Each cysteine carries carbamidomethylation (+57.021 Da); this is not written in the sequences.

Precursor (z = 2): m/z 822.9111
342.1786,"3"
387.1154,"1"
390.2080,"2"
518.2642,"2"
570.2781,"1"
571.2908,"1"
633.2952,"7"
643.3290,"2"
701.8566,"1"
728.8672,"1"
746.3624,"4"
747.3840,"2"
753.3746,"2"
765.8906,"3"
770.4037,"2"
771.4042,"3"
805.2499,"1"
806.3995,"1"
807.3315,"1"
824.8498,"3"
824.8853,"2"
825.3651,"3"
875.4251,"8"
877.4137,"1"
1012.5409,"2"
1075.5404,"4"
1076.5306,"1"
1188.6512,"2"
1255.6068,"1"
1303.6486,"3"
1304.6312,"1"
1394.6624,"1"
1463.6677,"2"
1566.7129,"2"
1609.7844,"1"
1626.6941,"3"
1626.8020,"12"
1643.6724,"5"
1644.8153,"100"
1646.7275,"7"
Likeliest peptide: NQVDLK[+72.0211]ELDQSQR
Confidence: more likely than not, 75%
Other candidates: none
Interpreted peaks: 342.1786 is b3, 390.2080 is y3, 518.2642 is y4, 570.2781 is b5, 633.2952 is y5, 643.3290 is y10-H2O 2+, 701.8566 is y11 2+, 753.3746 is b6-NH3, 765.8906 is y12 2+, 770.4037 is b6, 875.4251 is y7, 1012.5409 is b8, 1075.5404 is y8, 1255.6068 is b10, 1303.6486 is y10, 1644.8153 is p

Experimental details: Sample source (organism): Mus musculus. Recorded for this sample: material: kidney. Cleaved with trypsin. Tandem mass spectra were obtained on timsTOF Pro. Multiply charged fragments may be listed at their singly charged m/z, since the data were charge-deconvoluted.